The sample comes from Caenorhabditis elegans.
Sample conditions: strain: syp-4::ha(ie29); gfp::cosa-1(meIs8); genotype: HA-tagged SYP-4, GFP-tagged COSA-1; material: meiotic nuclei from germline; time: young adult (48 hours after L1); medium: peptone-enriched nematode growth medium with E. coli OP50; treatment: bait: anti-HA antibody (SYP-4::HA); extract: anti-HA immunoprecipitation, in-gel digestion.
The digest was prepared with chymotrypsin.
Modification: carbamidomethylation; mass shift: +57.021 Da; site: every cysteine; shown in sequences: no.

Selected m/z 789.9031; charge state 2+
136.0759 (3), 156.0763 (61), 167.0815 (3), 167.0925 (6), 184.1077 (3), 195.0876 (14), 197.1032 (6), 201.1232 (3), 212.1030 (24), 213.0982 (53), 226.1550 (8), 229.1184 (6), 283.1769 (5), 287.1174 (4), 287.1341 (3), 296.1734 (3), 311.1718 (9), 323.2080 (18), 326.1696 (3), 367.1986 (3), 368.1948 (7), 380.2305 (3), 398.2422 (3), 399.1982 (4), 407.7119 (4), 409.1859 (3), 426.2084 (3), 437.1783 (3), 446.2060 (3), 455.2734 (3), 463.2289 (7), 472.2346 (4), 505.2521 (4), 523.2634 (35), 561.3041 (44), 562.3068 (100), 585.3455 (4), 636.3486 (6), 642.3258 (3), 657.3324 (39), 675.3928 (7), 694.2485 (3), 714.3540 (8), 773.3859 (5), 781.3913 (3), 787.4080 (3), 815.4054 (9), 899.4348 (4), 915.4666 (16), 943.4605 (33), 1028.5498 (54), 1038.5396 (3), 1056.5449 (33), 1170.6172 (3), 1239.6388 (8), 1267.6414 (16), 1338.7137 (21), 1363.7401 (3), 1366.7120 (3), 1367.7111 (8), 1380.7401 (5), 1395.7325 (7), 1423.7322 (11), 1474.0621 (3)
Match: GRVAASDGTQLPNVGH [99%]
PTMs: none; Precursor mass error: +0.4 ppm; Share of listed intensity explained: 65%; Bond coverage: 10 of 15; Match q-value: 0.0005; Protein: Probable GMP synthase [glutamine-hydrolyzing] (gmps-1, Q09580); Termini: one end was not made by the enzyme
Assigned peaks: y1 = 156.0763, PN-CO internal = 184.1077, y2-H2O = 195.0876, b2-NH3 = 197.1032, PN internal = 212.1030, y2 = 213.0982, GTQ internal = 287.1341, b3-NH3 = 296.1734, PNV internal = 311.1718, PNVG internal = 368.1948, b9-H2O++ = 399.1982, y4-NH3 = 409.1859, y4 = 426.2084, b5 = 455.2734, b10-H2O++ = 463.2289, b10++ = 472.2346, y5 = 523.2634, y6 = 636.3486, b7 = 657.3324, b8 = 714.3540, prec-NH3++ = 781.3913, a9 = 787.4080, b9 = 815.4054, a10 = 915.4666, b10 = 943.4605, a11 = 1028.5498, b11-H2O = 1038.5396, b11 = 1056.5449, a13 = 1239.6388, b13 = 1267.6414, a14 = 1338.7137, b14 = 1366.7120, a15 = 1395.7325, b15 = 1423.7322